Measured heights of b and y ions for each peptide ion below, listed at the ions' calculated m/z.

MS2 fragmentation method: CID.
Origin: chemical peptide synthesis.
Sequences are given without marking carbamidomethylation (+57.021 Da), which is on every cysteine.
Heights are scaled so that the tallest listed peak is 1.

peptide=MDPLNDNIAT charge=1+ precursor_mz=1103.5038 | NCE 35
[457.212,0.02] <b4>
[571.254,0.02] <b5>
[647.299,0.02] <y6>
[686.281,0.04] <b6>
[800.324,0.07] <b7>
[857.436,0.34] <y8>
[913.408,1.00] <b8>
[972.463,0.01] <y9>
[984.445,0.62] <b9>

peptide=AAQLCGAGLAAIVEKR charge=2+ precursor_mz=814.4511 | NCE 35
[271.140,0.09] <b3>
[303.214,0.23] <y2>
[384.224,0.08] <b4>
[432.257,0.16] <y3>
[514.317,0.04] <y10^2+>
[531.325,0.35] <y4>
[542.827,0.05] <y11^2+>
[544.255,0.10] <b5>
[601.276,0.06] <b6>
[622.843,0.21] <y12^2+>
[644.409,0.27] <y5>
[672.313,0.13] <b7>
[679.385,0.41] <y13^2+>
[715.446,0.43] <y6>
[729.335,0.10] <b8>
[743.414,0.33] <y14^2+>
[778.932,0.09] <y15^2+>
[786.483,0.76] <y7>
[842.419,0.13] <b9>
[899.567,0.27] <y8>
[913.456,0.13] <b10>
[956.589,1.00] <y9>
[984.493,0.16] <b11>
[1027.626,0.23] <y10>
[1084.647,0.93] <y11>
[1097.577,0.12] <b12>
[1196.646,0.12] <b13>
[1244.678,0.67] <y12>
[1325.688,0.07] <b14>
[1357.762,0.20] <y13>
[1453.783,0.02] <b15>

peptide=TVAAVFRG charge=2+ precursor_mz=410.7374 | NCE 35
[201.123,0.38] <b2>
[232.140,0.01] <y2>
[272.160,0.08] <b3>
[310.679,0.02] <y6^2+>
[343.198,0.09] <b4>
[373.221,0.12] <b7^2+>
[379.209,0.16] <y3>
[442.266,0.08] <b5>
[478.277,0.14] <y4>
[549.314,0.12] <y5>
[620.352,1.00] <y6>

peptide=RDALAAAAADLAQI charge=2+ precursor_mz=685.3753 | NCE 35
[260.160,0.08] <y2>
[331.198,0.06] <y3>
[343.172,0.04] <b3>
[370.706,0.03] <b8^2+>
[406.225,0.01] <b9^2+>
[444.282,0.04] <y4>
[463.738,0.08] <b10^2+>
[520.280,0.27] <b11^2+>
[527.294,0.15] <b5>
[555.799,0.30] <b12^2+>
[559.309,0.07] <y5>
[598.331,0.18] <b6>
[619.828,1.00] <b13^2+>
[630.346,0.14] <y6>
[669.368,0.21] <b7>
[701.383,0.06] <y7>
[740.405,0.23] <b8>
[772.420,0.08] <y8>
[811.442,0.22] <b9>
[843.457,0.06] <y9>
[926.469,0.15] <b10>
[1027.578,0.01] <y11>
[1039.553,0.27] <b11>
[1110.590,0.39] <b12>
[1238.649,0.01] <b13>

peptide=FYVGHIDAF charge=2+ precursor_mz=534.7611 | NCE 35
[166.086,0.22] <y1>
[237.123,0.12] <y2>
[311.139,0.46] <b2>
[352.150,0.07] <y3>
[379.695,0.03] <y7^2+>
[410.207,0.09] <b3>
[416.703,0.06] <b7^2+>
[452.222,0.26] <b8^2+>
[461.227,0.06] <y8^2+>
[465.234,0.04] <y4>
[467.229,0.02] <b4>
[602.293,0.03] <y5>
[604.288,0.04] <b5>
[659.315,0.31] <y6>
[717.372,0.09] <b6>
[758.383,1.00] <y7>
[832.399,0.22] <b7>
[903.436,0.62] <b8>
[921.446,0.07] <y8>

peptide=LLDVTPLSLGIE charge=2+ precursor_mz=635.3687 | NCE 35
[227.175,0.02] <b2>
[261.145,0.03] <y2>
[318.166,0.18] <y3>
[342.202,0.08] <b3>
[431.250,0.05] <y4>
[441.271,0.21] <b4>
[518.282,0.16] <y5>
[542.318,0.63] <b5>
[728.419,1.00] <y7>
[752.455,0.11] <b7>
[829.467,0.45] <y8>
[839.487,0.05] <b8>
[928.535,0.02] <y9>
[952.571,0.71] <b9>
[1009.593,0.08] <b10>
[1043.562,0.01] <y10>
[1122.677,0.22] <b11>